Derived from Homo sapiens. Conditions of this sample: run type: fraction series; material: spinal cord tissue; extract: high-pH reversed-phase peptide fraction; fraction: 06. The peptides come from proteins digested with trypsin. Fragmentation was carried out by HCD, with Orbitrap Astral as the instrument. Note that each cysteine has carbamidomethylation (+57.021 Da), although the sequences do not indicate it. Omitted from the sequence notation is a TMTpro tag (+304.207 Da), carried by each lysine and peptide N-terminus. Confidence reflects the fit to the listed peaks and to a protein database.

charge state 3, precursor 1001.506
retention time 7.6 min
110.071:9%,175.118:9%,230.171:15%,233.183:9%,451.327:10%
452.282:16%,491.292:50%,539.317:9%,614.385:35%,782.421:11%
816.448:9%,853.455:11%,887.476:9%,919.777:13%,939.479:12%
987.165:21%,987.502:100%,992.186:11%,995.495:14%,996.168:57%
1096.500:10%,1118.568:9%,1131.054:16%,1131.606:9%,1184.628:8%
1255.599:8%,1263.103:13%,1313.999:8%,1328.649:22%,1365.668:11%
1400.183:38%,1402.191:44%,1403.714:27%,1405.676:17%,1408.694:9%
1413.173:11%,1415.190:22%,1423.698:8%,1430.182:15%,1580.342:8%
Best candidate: FSWGAEGQRPGFGYGGR[Deamidated]ASDYK (20%); else FSWGAEGQR[Deamidated]PGFGYGGRASDYK (5%); else FSWGAEGQ[Deamidated]RPGFGYGGRASDYK (5%)
Interpreted peaks for the first candidate: 451.33 (y1), 614.39 (y2), 816.45 (y4), 887.48 (y5), 452.28 (b1), 539.32 (b2), 782.42 (b4), 853.46 (b5), 1131.05 (y19-17^2), 1403.71 (b10-17), 995.50 (precursor-18^3)